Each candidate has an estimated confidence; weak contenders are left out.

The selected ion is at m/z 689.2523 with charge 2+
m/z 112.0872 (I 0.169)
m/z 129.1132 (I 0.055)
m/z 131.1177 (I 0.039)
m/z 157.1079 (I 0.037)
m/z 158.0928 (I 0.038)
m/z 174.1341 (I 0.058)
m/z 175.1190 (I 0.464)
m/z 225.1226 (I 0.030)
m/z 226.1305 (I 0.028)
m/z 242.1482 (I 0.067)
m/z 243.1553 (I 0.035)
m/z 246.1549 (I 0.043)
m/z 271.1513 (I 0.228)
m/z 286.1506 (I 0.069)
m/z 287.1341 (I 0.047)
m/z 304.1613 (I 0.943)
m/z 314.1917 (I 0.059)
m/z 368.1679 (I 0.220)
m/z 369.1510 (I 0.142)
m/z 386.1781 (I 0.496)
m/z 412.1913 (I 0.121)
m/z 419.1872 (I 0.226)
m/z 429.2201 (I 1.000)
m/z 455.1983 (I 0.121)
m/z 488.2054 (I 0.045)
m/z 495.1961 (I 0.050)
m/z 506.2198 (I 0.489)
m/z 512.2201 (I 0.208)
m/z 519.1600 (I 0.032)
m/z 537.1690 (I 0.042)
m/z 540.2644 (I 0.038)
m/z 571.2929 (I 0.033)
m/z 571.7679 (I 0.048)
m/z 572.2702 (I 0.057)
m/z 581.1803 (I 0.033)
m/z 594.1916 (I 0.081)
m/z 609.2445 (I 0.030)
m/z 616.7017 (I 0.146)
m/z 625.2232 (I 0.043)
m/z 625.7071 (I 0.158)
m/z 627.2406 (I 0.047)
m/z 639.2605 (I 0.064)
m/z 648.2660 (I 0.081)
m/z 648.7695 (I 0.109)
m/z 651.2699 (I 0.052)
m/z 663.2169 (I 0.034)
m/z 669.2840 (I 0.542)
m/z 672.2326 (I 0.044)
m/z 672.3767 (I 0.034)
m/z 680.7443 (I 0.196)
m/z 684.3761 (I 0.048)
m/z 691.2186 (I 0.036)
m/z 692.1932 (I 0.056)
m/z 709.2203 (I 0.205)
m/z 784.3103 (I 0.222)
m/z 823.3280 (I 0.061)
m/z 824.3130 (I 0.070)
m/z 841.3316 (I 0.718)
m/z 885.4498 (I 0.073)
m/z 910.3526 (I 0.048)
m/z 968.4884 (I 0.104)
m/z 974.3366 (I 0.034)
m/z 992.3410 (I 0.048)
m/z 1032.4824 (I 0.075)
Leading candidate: RNDC(triox)GDYSDER (confidence 90%)
Formula: C50H76N18O26S
Monoisotopic mass: 1376.4899 Da
Precursor error: +0.1 ppm
Matched intensity: 64%
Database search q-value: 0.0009
Protein match: Low-density lipoprotein receptor-related protein 2 (Lrp2, A2ARV4)
Species: Mus musculus
Neutral mass: 1376.490 Da
Stretches of unproven order: R1-N2
What each peak is: {"304.1613": "y2+", "841.3316": "y7+", "669.2840": "y5+", "386.1781": "b3+", "506.2198": "y4+", "175.1190": "y1+", "271.1513": "b2+", "419.1872": "y3+", "784.3103": "y6+", "368.1679": "b3-H2O+", "709.2203": "b6+", "680.7443": "precursor-NH3++", "112.0872": "Imm-R-NH3", "369.1510": "b3-NH3+", "594.1916": "b5+", "824.3130": "y7-NH3+", "286.1506": "y2-H2O+", "823.3280": "y7-H2O+", "692.1932": "b6-NH3+", "129.1132": "a1+", "651.2699": "y5-H2O+", "287.1341": "y2-NH3+", "488.2054": "y4-H2O+", "537.1690": "b4+", "158.0928": "y1-NH3+", "157.1079": "y1-H2O+", "243.1553": "a2+", "519.1600": "b4-H2O+"}

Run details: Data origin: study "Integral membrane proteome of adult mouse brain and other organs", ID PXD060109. In terms of species, the sample is from Mus musculus. Sample conditions: genotype: wild type; material: kidney; extract: integral membrane fraction (carbonate-extracted); time: adult. Digestion was done with trypsin.